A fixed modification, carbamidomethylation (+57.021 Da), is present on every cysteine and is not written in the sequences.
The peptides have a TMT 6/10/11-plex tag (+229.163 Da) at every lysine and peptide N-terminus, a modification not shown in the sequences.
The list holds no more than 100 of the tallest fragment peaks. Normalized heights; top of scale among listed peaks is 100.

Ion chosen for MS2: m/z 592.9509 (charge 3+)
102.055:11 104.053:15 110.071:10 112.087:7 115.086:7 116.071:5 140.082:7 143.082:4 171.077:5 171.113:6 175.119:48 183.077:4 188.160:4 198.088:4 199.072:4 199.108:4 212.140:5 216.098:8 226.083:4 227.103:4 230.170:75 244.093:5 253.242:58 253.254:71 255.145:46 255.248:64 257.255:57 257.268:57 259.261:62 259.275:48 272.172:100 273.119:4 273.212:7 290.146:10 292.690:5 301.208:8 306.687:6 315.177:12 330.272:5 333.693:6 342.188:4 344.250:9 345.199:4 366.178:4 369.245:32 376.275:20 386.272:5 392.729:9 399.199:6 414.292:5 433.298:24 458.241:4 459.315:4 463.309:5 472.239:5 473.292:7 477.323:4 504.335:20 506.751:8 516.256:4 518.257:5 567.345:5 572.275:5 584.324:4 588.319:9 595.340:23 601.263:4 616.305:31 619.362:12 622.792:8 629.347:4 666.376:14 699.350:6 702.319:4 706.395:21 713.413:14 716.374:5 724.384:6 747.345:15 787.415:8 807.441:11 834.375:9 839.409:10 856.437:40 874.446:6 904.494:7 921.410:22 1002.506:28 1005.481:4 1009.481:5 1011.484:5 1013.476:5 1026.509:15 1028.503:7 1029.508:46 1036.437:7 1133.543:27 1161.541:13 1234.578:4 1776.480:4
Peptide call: RPEEN(deam)SSMTNEPR
Estimated probability: 99%
Modifications: deamidation on N5; Elemental formula: C68[13C]4H118N21[15N]O28S; Calculated mass: 1775.8311 Da; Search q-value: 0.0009; Observed mass: 1775.831 Da; Order not fixed by the main ion series: P2-E3, T9-E11
Annotated peaks: 102.055: Imm-E | 104.053: Imm-M | 112.087: Imm-R-NH3 | 175.119: y1 | 230.170: intact tag | 255.145: y2-NH3 | 272.172: y2 | 306.687: b3²⁺ | 386.272: b1 | 472.239: b6²⁺ | 506.751: b7-H2O²⁺ | 595.340: b3-NH3 | 616.305: y5 | 622.792: b9-H2O²⁺ | 724.384: b4-NH3 | 747.345: y6 | 834.375: y7 | 839.409: b5-NH3 | 856.437: b5 | 921.410: y8 | 1013.476: b7-NH3 | 1036.437: y9 | 1133.543: a8 | 1161.541: b8

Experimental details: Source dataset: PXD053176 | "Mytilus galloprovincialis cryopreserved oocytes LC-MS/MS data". This sample is of Mytilus galloprovincialis origin. The study tests how two cryoprotectants, dimethyl sulfoxide and ethylene glycol, affect Mediterranean mussel oocytes, either alone with flash freezing or followed by monitored slow freezing, against seawater controls. Oocytes from four females were split into five treatments. The 20 samples were TMT-labelled and pooled, so each run holds a mix of conditions. Sample details: material: oocytes; multiplexed conditions: seawater control, DMSO 1.5 M, ethylene glycol 1.5 M, each cryoprotectant with flash freezing or monitored slow freezing; fraction: 1. Enzymatic digestion was performed using trypsin. The data come from LTQ Orbitrap Elite.